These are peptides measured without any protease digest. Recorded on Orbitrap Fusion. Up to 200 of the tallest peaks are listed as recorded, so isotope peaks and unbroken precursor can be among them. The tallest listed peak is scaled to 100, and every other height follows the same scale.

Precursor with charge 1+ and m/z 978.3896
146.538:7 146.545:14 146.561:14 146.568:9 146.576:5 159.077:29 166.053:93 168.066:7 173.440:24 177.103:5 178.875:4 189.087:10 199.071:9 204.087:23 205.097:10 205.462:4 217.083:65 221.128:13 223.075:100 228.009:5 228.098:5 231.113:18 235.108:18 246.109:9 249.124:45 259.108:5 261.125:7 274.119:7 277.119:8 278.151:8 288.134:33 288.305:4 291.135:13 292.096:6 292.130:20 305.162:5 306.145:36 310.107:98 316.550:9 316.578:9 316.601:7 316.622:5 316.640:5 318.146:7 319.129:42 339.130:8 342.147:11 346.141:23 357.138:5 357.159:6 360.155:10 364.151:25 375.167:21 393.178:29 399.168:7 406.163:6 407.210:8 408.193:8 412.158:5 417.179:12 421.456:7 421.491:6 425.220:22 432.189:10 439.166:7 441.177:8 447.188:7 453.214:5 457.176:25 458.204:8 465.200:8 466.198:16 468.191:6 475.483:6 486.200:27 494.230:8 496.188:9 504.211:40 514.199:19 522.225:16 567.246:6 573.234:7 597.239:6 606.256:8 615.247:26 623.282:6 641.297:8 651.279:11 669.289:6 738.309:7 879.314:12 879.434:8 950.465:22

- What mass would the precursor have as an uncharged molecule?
  977.382 Da, which is the difference m/z − 1.00728 multiplied by 1.

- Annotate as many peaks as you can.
  y1 +M[Oxidation] 166.05, y2 +G 223.08, y3 +S 310.11, y4 +F 457.18, y5 +G 514.20, y6 +T 615.25, b2 +SE 217.08, b3 +F 364.15, b4 +T 465.20, b5 +G 522.23, b6 +F 669.29, y2-CH4SO 159.08, y3-CH4SO 246.11, y3-H2O 292.10, y4-CH4SO 393.18, y4-H2O 439.17, y5-H2O 496.19, y6-H2O 597.24, b4-H2O 447.19, b5-H2O 504.21, b6-H2O 651.28, b7-H2O 738.31, a2 189.09, a5 494.23, a6 641.30, internal GFS-H2O 274.12, internal FTG-H2O 288.13, internal GFS 292.13, internal FTG 306.15, internal FTGF 453.21

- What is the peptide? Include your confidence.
  SEFTGFSGM[Oxidation]
Estimated probability: 99%

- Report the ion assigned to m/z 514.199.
  m/z 514.199 = y5; the last 5 residues (GFSGM), charge 1+.

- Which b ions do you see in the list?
  b2, b3, b4, b5 and b6.

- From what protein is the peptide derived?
  Trafficking kinesin-binding protein 1 (TRAK1, Q9UPV9), residues 554 to 562.

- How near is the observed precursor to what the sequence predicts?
  By calculation the m/z is 978.3873, which means an error of +2.3 ppm.